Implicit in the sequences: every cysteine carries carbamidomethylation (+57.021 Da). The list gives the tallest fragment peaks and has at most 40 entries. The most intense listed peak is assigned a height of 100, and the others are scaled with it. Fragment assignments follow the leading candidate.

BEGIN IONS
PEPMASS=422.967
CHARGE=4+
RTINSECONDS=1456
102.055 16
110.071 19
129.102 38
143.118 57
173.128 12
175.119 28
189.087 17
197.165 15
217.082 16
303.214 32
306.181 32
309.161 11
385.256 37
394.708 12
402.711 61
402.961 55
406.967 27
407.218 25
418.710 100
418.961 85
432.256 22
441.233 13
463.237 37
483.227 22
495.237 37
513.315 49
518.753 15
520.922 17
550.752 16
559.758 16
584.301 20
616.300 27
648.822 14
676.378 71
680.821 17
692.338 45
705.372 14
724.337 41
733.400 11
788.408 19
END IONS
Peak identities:
ion	m/z
y1	175.119
y2	303.214
y3	432.256
y5	705.372
y7^2	495.237
y8^2	559.758
y9^2	616.300
y10^2	680.821
y11^2	724.337
y11^3	483.227
y12^3	520.922
y6-CH4SO	788.408
y7-CH4SO^2	463.237
y8-H2O^2	550.752
y9-CH4SO^2	584.301
y10-CH4SO^2	648.822
y11-CH4SO^2	692.338
b4-NH3	441.233
prec-CH4SO^4	406.967
prec-NH3^4	418.710
Imm-E	102.055
Imm-H	110.071
prec-CH4SO^4+i	407.218
prec-NH3^4+i	418.961
Possible identities:
#1 KLSELEHM[Oxidation]CLEKR (secure, 98%)
Modified residues: oxidation on M8; Chemical formula: C70H121N21O23S2; Intensity explained: 58%; Cleavages seen: 10 of 12; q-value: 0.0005; From protein: Chromosome condensation protein dpy-27 (dpy-27, P48996); Taxon: Caenorhabditis elegans; Order taken from the database: H7-M8, C9-L10

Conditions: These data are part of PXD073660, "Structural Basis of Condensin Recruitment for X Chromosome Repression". Sample from Caenorhabditis elegans. Sample details: treatment: BS3 cross-linking; dose: 0.5 mM BS3; extract: in-gel trypsin digest of cross-linked bands. The digest was prepared with trypsin. Analysis was carried out on Orbitrap Ascend.